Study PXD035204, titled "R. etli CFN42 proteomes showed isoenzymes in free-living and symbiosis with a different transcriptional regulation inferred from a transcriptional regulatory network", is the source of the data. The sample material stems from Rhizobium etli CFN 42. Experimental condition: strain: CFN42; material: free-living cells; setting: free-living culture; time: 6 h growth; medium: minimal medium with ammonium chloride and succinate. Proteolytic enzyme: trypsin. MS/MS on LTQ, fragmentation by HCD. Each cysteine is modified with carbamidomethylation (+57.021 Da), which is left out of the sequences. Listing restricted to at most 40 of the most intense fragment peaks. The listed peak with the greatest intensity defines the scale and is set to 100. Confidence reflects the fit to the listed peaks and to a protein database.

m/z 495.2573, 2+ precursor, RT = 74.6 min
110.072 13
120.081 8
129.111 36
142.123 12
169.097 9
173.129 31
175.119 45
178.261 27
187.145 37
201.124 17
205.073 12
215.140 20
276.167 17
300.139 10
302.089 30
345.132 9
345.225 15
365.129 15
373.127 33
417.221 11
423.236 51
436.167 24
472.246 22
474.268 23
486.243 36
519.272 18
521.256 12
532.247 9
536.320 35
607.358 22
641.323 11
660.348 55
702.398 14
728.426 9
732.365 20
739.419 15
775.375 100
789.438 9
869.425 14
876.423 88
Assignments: {"y1": 175.119, "y3": 345.225, "y4": 474.268, "y5": 660.348, "y6": 775.375, "y7": 876.423, "b2": 215.140, "a2": 187.145}
Putative peptide: ITDWEVAR
Assignment confidence: very high
Elemental formula: C44H68N12O14
Error: +2.3 ppm
Cleavages seen: 6 of 7
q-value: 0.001
From protein: Glutamine synthetase protein (glnA3, Q2K682)
Position in protein: 443-450
Species: Rhizobium etli
Measured neutral mass: 988.500 Da